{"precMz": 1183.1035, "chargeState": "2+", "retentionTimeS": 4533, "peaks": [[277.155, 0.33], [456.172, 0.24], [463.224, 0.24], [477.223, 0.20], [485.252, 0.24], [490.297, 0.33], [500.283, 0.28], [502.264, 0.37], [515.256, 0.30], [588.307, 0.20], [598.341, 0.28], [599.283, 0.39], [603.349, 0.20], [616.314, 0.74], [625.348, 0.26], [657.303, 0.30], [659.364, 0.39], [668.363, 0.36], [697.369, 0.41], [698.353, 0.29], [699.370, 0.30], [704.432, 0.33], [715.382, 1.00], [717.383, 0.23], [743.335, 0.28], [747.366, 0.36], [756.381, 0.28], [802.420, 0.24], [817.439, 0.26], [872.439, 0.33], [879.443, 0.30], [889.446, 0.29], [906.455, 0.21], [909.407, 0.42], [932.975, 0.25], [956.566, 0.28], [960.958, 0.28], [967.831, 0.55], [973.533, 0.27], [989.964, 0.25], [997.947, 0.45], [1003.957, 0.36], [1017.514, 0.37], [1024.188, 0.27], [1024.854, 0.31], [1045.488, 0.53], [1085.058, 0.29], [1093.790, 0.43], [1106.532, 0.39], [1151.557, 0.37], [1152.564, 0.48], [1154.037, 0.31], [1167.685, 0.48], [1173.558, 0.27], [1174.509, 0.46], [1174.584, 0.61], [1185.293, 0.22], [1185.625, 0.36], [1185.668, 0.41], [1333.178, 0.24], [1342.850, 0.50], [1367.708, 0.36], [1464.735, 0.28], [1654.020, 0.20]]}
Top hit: TVMVANVGPASYNVEETLTTLR
Estimated confidence: 0.90
PTMs: none
Elemental formula: C102H169N27O35S
Bonds covered: 6 of 21
From protein: Kinesin-like protein KIF3B (KIF3B, O15066)
Precursor neutral mass: 2364.192 Da
Order taken from the database: T1-M3, V4-A5, G8-E16, T17-L18, T19-R22
Marked peaks: b7 at 715.382, b6 at 616.314, precursor-NH3^2+ at 1174.584, b7-H2O at 697.369, b6-NH3 at 599.283, b5 at 502.264, y19^2+ at 1017.514, y4 at 490.297, y6 at 704.432, b7-NH3 at 698.353, b12-NH3 at 1173.558

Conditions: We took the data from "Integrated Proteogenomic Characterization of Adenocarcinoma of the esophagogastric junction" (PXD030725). The specimen is from Homo sapiens. The sample: material: esophagogastric junction tissue. For digestion, trypsin was used. The mass spectrometer used for acquisition was autoflex.